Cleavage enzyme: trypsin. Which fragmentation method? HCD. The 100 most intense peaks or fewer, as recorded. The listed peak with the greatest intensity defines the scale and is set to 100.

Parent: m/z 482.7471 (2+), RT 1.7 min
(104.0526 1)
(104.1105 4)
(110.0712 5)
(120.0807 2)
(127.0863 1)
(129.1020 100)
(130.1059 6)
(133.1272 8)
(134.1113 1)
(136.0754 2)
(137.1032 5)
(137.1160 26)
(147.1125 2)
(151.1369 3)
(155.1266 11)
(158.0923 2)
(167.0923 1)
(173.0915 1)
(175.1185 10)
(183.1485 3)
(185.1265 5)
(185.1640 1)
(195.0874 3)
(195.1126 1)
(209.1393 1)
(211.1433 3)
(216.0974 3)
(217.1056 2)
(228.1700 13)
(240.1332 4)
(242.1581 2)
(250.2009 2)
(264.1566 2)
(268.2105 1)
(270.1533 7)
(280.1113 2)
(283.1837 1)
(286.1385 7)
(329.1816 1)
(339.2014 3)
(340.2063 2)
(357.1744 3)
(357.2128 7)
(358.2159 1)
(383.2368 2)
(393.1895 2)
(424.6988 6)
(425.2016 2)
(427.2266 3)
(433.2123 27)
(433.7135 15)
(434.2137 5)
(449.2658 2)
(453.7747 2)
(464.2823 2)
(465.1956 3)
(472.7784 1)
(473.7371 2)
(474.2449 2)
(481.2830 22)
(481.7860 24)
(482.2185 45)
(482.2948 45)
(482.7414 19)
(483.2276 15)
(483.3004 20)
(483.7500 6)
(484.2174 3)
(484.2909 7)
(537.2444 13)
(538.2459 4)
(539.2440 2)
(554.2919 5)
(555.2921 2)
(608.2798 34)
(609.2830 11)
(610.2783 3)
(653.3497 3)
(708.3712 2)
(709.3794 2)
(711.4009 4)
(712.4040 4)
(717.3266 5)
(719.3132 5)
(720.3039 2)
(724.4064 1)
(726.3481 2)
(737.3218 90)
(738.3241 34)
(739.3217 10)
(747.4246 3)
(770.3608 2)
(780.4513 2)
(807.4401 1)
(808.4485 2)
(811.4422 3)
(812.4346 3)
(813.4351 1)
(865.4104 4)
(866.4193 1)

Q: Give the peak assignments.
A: 175.12 y1 +R; 393.19 y3 +SM; 537.24 y5 +GS; 608.28 y6 +A; 737.32 y7 +E; 865.41 y8 +K; 433.21 y8++; 228.17 b2 +VK; 357.21 b3 +E; 158.09 y1-NH3; 719.31 y7-H2O; 424.70 y8-NH3++; 211.14 b2-NH3; 339.20 b3-H2O; 554.29 b6-H2O; 473.74 parent-H2O++; 216.10 int(AGS); 329.18 int(KEA); 104.05 imm(M); 358.22 b3 13C; 425.20 y8-NH3++ 13C; 433.71 y8++ 13C; 434.21 y8++ 13C2; 538.25 y5 13C; 539.24 y5 13C2; 555.29 b6-H2O 13C; 609.28 y6 13C; 738.32 y7 13C; 739.32 y7 13C2; 866.42 y8 13C

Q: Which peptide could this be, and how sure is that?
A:
1) VKEAGSSMR: 0.99

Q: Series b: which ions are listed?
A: b2 and b3.

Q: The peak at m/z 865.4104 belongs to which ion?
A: m/z 865.4104 = y8; the last 8 residues (KEAGSSMR), charge 1+.